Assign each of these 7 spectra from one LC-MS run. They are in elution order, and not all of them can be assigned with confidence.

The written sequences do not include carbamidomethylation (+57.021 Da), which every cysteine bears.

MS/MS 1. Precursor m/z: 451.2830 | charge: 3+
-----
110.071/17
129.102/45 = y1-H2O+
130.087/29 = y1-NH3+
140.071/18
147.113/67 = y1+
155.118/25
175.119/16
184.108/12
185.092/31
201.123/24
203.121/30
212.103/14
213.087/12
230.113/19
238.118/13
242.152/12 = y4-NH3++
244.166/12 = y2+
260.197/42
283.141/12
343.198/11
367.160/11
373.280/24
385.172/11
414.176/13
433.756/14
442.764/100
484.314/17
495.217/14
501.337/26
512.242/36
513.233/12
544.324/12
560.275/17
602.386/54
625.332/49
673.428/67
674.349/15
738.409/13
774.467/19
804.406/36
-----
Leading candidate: IKAPEVTIQKPK (confidence 60%) / none of these (confidence 40%)
Looks chimeric with: QTATQLLK [z=2] - 230.11 [b2+], 260.20 [y2+], 373.28 [y3+], 501.34 [y4+], 602.39 [y5+], 673.43 [y6+], 774.47 [y7+]

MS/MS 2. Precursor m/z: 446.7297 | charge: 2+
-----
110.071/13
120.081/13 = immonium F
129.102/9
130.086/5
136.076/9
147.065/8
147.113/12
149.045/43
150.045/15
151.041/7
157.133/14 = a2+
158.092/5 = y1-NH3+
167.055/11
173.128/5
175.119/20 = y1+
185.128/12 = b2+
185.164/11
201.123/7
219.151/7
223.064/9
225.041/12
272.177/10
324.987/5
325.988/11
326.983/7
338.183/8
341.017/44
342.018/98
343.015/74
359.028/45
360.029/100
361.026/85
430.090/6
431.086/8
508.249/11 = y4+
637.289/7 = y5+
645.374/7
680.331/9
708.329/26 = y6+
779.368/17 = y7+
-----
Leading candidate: LAAEFGER (confidence 99%)

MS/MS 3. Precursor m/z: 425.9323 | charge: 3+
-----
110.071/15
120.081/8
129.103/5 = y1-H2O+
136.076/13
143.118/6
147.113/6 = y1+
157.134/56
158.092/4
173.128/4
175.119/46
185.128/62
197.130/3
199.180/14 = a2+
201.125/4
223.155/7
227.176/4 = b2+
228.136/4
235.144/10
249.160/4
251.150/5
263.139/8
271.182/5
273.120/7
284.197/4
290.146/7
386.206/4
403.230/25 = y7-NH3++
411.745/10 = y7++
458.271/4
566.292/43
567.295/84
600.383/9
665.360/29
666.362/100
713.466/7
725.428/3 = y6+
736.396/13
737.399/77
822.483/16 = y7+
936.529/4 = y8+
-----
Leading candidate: IILNPPRPEVK (confidence 90%)
Looks chimeric with: LAVYIDR [z=2] - 175.12 [y1+], 185.13 [b2+], 284.20 [b3+], 290.15 [y2+], 566.29 [y4+], 665.36 [y5+], 736.40 [y6+]

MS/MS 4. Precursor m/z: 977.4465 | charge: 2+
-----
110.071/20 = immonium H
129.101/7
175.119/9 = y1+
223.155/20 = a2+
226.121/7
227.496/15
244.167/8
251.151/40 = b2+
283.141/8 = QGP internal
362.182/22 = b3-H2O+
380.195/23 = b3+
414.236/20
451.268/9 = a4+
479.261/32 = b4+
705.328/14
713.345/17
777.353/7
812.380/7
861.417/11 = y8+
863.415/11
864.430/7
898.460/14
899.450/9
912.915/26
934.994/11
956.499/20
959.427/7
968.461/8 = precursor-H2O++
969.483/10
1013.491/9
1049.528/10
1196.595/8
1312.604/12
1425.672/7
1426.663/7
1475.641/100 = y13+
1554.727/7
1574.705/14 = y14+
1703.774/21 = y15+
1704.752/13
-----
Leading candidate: HLEVPCELDSETSQGPR (confidence 90%)

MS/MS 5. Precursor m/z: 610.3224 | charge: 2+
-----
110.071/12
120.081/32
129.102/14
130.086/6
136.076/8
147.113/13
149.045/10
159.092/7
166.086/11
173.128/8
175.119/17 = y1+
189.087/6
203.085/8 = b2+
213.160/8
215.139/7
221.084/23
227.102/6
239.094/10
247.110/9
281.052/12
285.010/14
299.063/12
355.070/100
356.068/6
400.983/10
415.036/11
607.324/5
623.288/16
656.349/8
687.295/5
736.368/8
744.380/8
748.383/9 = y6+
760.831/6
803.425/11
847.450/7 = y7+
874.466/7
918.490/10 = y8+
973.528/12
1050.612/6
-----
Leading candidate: MAVAVLEETTR (confidence 90%)

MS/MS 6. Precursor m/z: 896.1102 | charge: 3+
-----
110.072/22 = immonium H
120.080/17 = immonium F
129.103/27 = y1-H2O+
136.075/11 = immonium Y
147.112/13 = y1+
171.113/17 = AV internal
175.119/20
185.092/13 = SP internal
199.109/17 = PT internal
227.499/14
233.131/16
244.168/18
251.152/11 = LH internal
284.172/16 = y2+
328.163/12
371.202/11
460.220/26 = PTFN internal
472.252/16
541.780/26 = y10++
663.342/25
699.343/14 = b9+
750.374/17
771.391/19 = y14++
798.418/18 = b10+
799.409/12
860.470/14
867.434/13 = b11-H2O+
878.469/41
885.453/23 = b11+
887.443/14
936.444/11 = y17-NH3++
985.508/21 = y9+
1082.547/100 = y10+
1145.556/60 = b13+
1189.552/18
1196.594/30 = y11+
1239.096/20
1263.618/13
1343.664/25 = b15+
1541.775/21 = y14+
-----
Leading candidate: GSKGGPGSAVSPYPTFNPSSDVEALHK (confidence 90%)

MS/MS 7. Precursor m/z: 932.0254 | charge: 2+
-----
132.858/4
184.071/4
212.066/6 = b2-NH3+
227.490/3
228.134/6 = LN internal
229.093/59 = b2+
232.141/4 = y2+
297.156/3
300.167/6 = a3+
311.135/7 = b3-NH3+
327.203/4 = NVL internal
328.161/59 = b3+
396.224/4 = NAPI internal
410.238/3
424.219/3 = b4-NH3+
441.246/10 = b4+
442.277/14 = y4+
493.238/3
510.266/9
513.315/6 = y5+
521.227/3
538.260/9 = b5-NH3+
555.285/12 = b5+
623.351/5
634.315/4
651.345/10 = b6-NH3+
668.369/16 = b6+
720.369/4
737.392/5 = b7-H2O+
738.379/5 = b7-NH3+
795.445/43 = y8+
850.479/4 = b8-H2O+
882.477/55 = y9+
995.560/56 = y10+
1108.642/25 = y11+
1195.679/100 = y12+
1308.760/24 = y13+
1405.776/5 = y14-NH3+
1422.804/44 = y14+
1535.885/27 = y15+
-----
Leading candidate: NNVLNISILSPANAPIGR (confidence 99%)

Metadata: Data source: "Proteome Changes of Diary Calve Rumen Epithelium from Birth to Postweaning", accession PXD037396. The sample analysed here came from Bos taurus. Rumen epithelium ground in liquid nitrogen, lysed in urea buffer, reduced, alkylated, acetone precipitated, trypsin digested and C18 desalted. Label-free nanoLC-MS/MS on a C18 column with a Q Exactive HF, data-dependent top-40 HCD. Sample conditions: strain: Holstein; material: rumen epithelium. Enzyme used for proteolysis: trypsin. How were the spectra acquired? On Q Exactive HF, using HCD.